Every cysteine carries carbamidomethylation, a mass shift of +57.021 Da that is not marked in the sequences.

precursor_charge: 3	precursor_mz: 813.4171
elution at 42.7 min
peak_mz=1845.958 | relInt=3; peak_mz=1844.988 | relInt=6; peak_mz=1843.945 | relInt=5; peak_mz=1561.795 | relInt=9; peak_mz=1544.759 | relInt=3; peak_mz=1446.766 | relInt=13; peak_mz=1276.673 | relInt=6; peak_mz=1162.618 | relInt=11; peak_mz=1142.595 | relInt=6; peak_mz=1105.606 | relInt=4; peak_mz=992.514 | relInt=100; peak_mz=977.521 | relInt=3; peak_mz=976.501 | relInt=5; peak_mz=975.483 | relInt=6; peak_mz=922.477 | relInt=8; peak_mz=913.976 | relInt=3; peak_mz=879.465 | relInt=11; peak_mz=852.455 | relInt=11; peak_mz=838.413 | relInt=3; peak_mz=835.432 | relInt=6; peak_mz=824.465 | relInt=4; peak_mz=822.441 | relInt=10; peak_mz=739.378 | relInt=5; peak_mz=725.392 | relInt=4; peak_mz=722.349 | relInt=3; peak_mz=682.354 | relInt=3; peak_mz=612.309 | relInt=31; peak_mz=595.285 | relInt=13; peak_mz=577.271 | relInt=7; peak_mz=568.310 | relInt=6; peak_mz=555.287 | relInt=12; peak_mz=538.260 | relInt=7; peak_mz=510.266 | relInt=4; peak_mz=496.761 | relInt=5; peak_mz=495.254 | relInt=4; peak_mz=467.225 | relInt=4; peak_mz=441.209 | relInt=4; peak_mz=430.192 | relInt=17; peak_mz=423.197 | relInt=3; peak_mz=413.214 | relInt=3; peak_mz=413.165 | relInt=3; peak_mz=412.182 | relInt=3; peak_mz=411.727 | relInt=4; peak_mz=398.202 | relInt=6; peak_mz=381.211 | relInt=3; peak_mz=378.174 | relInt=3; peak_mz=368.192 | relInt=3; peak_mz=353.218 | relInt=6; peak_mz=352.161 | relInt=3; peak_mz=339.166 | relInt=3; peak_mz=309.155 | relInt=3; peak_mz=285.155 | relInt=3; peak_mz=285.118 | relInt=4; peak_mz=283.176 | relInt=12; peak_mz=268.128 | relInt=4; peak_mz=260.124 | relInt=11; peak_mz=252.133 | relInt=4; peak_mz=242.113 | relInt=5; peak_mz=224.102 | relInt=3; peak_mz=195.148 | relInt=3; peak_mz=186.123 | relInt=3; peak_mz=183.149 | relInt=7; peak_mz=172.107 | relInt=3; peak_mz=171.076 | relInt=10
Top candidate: GPPGSAGAPGKDGLNGLP(ox)GPIGPP(ox)GP(ox)R
Estimated confidence: 0.55
Could also be: GPPGSAGAPGKDGLNGLP(ox)GPIGP(ox)P(ox)GPR, probability 0.15; other, probability 0.30
Positional isomers that this scan does not fully resolve.
Observed mass: 2437.229 Da
Assignments, taking the likeliest candidate: internal P(ox)G at 171.076, internal GK at 186.123, internal PGS-18 at 224.102, internal PGS at 242.113, b3 at 252.133, internal P(ox)GP at 268.128, internal PGK at 283.176, internal GLN at 285.155, b4 at 309.155, internal PPGS at 339.166, b5-18 at 378.174, internal LP(ox)GP at 381.211, internal PGKD at 398.202, y8^2+ at 411.727, y4-17 at 441.209, b6 at 467.225, y10^2+ at 496.761, y5-17 at 538.260, y5 at 555.287, internal PGKDGL at 568.310, b8-18 at 577.271, b8 at 595.285, y6 at 612.309, y7 at 725.392, y8 at 822.441, y9 at 879.465, b21^2+ at 913.976, y19^2+ at 922.477, y10-17 at 975.483, y21-18^2+ at 977.521, y10 at 992.514, y11 at 1105.606, y25^2+ at 1142.595, y12 at 1162.618, y13 at 1276.673, y15 at 1446.766, y16-17 at 1544.759, y16 at 1561.795, y19 at 1843.945

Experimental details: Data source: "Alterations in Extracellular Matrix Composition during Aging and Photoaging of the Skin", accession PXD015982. Derived from Homo sapiens. The study examines how intrinsic aging and photoaging change the proteomic composition of the human dermal extracellular matrix. Skin from six donors in two groups (likely young and aged) was sampled at the hip, the inner arm (sun-protected) and the forearm (sun-exposed). Each sample was split into sequential cellular, soluble ECM and insoluble ECM fractions, which were analysed separately. Experimental condition: material: skin, forearm (sun-exposed); extract: insoluble ECM fraction (CNBr digest). The protease used was trypsin. Instrument = LTQ Orbitrap Velos.